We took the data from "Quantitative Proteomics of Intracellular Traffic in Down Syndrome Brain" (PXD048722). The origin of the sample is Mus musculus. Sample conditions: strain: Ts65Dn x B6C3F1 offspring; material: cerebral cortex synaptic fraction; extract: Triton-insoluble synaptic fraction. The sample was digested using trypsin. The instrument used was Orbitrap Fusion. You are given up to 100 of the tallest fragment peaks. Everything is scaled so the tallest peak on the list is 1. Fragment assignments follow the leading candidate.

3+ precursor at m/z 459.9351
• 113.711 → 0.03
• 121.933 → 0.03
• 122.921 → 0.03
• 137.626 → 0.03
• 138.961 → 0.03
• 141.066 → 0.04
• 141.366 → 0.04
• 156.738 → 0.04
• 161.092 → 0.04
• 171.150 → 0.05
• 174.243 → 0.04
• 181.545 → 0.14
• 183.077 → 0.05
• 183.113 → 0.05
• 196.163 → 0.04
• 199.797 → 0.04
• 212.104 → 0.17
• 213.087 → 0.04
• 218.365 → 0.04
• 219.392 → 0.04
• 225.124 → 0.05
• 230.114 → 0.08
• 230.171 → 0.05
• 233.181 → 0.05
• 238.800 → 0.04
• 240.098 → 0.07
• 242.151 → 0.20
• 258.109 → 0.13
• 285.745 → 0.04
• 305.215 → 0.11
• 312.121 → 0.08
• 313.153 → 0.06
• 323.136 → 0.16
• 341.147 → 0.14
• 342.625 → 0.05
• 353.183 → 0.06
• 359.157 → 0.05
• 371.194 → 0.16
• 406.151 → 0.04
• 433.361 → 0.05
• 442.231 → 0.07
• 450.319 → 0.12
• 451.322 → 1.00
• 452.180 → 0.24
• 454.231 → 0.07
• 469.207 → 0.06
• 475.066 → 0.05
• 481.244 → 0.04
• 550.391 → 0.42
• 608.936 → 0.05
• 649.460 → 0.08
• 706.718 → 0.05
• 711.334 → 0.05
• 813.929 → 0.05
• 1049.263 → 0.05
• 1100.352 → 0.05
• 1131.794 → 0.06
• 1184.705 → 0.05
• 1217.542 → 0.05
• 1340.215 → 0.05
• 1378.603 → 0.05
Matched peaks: 451.32 [y1], 550.39 [y2], 242.15 [b2], 212.10 [int. AGT-H2O], 371.19 [b3], 258.11 [int. QE], 305.22 [cleaved tag], 230.11 [int. AGT], 649.46 [y3], 442.23 [b4], 240.10 [int. QE-H2O], 353.18 [b3-H2O], 711.33 [b7-H2O], 225.12 [b2-NH3], 359.16 [int. EAGT], 481.24 [b5-H2O]
Top candidate: IQEAGTEVVK(+304.21) (almost certain, 99%)
Modifications: a TMTpro tag on K10
Chemical formula: C54[13C]7H105N13[15N]2O20
Monoisotopic mass: 1376.7836 Da
Precursor mass error: -0.1 ppm
Matched intensity: 51%
Bond coverage: 6 of 9
Protein: Malate dehydrogenase, mitochondrial (Mdh2, P08249)
Protein positions: 230-239
Species: Mus musculus
Measured neutral mass: 1376.783 Da
Stretches of unproven order: I1-Q2, G5-E7